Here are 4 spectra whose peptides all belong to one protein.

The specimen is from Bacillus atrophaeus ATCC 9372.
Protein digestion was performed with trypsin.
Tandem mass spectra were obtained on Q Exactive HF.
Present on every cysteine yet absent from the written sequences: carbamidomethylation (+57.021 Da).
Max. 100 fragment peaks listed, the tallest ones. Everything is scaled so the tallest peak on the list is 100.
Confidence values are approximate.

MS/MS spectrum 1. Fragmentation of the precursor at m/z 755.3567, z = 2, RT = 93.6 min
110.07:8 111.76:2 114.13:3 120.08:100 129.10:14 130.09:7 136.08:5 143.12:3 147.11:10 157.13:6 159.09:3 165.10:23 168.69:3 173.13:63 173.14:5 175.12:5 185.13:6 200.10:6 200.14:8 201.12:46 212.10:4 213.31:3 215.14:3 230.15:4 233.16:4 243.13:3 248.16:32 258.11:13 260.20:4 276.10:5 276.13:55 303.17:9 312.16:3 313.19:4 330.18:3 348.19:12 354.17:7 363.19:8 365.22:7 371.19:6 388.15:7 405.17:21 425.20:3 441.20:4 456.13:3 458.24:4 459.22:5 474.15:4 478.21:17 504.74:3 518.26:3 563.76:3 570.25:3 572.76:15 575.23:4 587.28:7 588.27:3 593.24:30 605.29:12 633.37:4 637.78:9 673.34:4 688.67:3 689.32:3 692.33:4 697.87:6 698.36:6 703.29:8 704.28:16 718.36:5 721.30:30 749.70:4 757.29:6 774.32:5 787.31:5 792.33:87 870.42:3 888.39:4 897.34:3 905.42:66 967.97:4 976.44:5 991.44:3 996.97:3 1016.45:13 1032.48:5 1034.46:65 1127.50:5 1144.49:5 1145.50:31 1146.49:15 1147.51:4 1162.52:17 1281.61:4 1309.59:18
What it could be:
1. SLFQELAQDDDTK (confident, 99%)
Explained peaks: 147.11 [y1]; 248.16 [y2]; 363.19 [y3]; 478.21 [y4]; 593.24 [y5]; 721.30 [y6]; 792.33 [y7]; 905.42 [y8]; 1034.46 [y9]; 1162.52 [y10]; 1309.59 [y11]; 201.12 [b2]; 348.19 [b3]; 605.29 [b5]; 129.10 [y1-H2O]; 130.09 [y1-NH3]; 230.15 [y2-H2O]; 575.23 [y5-H2O]; 703.29 [y6-H2O]; 704.28 [y6-NH3]; 774.32 [y7-H2O]; 888.39 [y8-NH3]; 1016.45 [y9-H2O]; 1145.50 [y10-NH3]; 572.76 [y10-H2O++]; 330.18 [b3-H2O]; 458.24 [b4-H2O]; 459.22 [b4-NH3]; 587.28 [b5-H2O]; 588.27 [b5-NH3]; 173.13 [a2]; 157.13 [LA-CO internal]; 185.13 [LA internal]; 200.10 [AQ internal]; 215.14 [EL-CO internal]; 243.13 [EL internal]; 258.11 [QE internal]; 276.13 [FQ internal]; 313.19 [LAQ internal]; 371.19 [QEL internal]; 405.17 [FQE internal]; 474.15 [QDDD internal]; 518.26 [LFQE internal]; 120.08 [imm(F)]

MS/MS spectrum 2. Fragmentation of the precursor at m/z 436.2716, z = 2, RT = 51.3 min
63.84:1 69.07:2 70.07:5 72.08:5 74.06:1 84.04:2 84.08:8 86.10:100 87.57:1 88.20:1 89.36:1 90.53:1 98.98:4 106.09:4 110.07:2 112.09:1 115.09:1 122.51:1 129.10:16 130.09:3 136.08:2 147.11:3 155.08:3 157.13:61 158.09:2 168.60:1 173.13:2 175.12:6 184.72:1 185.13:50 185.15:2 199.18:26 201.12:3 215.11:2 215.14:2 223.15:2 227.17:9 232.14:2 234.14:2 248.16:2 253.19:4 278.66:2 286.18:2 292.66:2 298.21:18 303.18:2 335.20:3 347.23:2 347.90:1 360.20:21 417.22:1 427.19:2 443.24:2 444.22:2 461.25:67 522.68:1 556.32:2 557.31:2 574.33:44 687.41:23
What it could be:
1. AIIITGAGR (confident, 99%)
Explained peaks: 175.12 [y1]; 232.14 [y2]; 303.18 [y3]; 360.20 [y4]; 461.25 [y5]; 574.33 [y6]; 687.41 [y7]; 185.13 [b2]; 298.21 [b3]; 158.09 [y1-NH3]; 215.11 [y2-NH3]; 444.22 [y5-NH3]; 556.32 [y6-H2O]; 557.31 [y6-NH3]; 278.66 [y6-H2O++]; 335.20 [y7-H2O++]; 157.13 [a2]; 199.18 [II-CO internal]; 215.14 [IT internal]; 227.17 [II internal]; 74.06 [imm(T)]; 86.10 [imm(L/I)]; 112.09 [imm(R-NH3)]

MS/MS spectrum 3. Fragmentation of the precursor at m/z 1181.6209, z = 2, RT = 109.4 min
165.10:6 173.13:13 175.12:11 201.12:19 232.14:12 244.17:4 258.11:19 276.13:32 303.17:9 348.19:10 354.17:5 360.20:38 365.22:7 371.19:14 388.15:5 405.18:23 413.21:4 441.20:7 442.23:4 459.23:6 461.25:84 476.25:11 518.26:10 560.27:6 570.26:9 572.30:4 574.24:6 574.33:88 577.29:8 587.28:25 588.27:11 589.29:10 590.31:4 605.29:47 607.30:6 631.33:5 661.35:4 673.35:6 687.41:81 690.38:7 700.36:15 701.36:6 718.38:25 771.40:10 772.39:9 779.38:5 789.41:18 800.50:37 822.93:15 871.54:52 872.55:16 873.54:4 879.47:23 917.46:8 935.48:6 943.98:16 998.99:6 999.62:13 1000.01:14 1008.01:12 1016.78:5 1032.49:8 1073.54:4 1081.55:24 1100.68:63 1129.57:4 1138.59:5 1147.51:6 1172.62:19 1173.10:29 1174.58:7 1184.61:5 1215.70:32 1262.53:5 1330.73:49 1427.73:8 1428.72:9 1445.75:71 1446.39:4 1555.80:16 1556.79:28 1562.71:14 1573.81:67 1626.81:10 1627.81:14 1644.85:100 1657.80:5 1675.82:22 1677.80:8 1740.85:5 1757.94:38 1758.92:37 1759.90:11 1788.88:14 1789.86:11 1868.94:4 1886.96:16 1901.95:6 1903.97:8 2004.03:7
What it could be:
1. SLFQELAQDDDTKAIIITGAGR (confident, 99%)
Explained peaks: 175.12 [y1]; 232.14 [y2]; 303.17 [y3]; 360.20 [y4]; 461.25 [y5]; 574.33 [y6]; 687.41 [y7]; 800.50 [y8]; 871.54 [y9]; 999.62 [y10]; 1100.68 [y11]; 1215.70 [y12]; 1330.73 [y13]; 1445.75 [y14]; 1573.81 [y15]; 1644.85 [y16]; 822.93 [y16++]; 1757.94 [y17]; 879.47 [y17++]; 1886.96 [y18]; 943.98 [y18++]; 1008.01 [y19++]; 1081.55 [y20++]; 201.12 [b2]; 348.19 [b3]; 476.25 [b4]; 605.29 [b5]; 718.38 [b6]; 789.41 [b7]; 917.46 [b8]; 1032.49 [b9]; 1147.51 [b10]; 1262.53 [b11]; 1562.71 [b14]; 1675.82 [b15]; 1788.88 [b16]; 1901.95 [b17]; 1427.73 [y14-H2O]; 1428.72 [y14-NH3]; 1555.80 [y15-H2O]; 1556.79 [y15-NH3]; 1626.81 [y16-H2O]; 1627.81 [y16-NH3]; 1868.94 [y18-H2O]; 935.48 [y18-NH3++]; 1129.57 [y21-NH3++]; 459.23 [b4-NH3]; 587.28 [b5-H2O]; 588.27 [b5-NH3]; 700.36 [b6-H2O]; 701.36 [b6-NH3]; 771.40 [b7-H2O]; 772.39 [b7-NH3]; 1657.80 [b15-H2O]; 173.13 [a2]; 577.29 [a5]; 690.38 [a6]; 1172.62 [p-H2O++]; 1173.10 [p-NH3++]; 258.11 [QE internal]; 276.13 [FQ internal]; 371.19 [QEL internal]; 405.18 [FQE internal]; 442.23 [QELA internal]; 518.26 [LFQE internal]

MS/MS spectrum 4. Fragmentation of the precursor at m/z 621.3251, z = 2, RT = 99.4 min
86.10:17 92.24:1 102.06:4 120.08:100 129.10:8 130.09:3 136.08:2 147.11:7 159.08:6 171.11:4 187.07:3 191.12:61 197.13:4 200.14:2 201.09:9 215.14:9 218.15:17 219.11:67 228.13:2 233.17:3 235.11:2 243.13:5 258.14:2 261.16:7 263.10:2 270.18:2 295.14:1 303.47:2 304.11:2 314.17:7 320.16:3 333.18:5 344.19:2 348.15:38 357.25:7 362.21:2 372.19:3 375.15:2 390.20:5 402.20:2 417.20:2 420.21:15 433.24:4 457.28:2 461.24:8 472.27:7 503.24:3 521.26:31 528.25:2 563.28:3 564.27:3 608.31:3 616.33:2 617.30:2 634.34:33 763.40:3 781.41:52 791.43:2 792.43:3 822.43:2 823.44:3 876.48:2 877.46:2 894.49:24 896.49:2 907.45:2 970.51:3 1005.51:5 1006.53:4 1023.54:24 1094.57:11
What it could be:
1. FAELFLTSDAK (confident, 99%)
Explained peaks: 147.11 [y1]; 218.15 [y2]; 333.18 [y3]; 420.21 [y4]; 521.26 [y5]; 634.34 [y6]; 781.41 [y7]; 894.49 [y8]; 1023.54 [y9]; 1094.57 [y10]; 219.11 [b2]; 348.15 [b3]; 461.24 [b4]; 608.31 [b5]; 822.43 [b7]; 129.10 [y1-H2O]; 130.09 [y1-NH3]; 200.14 [y2-H2O]; 402.20 [y4-H2O]; 503.24 [y5-H2O]; 616.33 [y6-H2O]; 763.40 [y7-H2O]; 876.48 [y8-H2O]; 877.46 [y8-NH3]; 191.12 [a2]; 320.16 [a3]; 433.24 [a4]; 159.08 [DA-CO internal]; 187.07 [DA internal]; 197.13 [LT-H2O internal]; 201.09 [AE internal]; 215.14 [LT internal]; 233.17 [LF-CO internal]; 243.13 [EL internal]; 261.16 [LF internal]; 304.11 [TSD internal]; 314.17 [AEL internal]; 344.19 [FLT-H2O internal]; 362.21 [FLT internal]; 372.19 [ELF-H2O internal]; 375.15 [TSDA internal]; 390.20 [ELF internal]; 417.20 [LTSD internal]; 86.10 [imm(L/I)]; 102.06 [imm(E)]; 120.08 [imm(F)]

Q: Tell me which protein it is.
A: Enoyl-CoA hydratase (BATR1942_02825, A0ABN3ZBH4).

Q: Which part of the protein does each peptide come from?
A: SLFQELAQDDDTK (37-49), SLFQELAQDDDTKAIIITGAGR (37-58), AIIITGAGR (50-58), FAELFLTSDAK (234-244).

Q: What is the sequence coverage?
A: The sequence coverage is 33 of 261 residues, equal to 13%.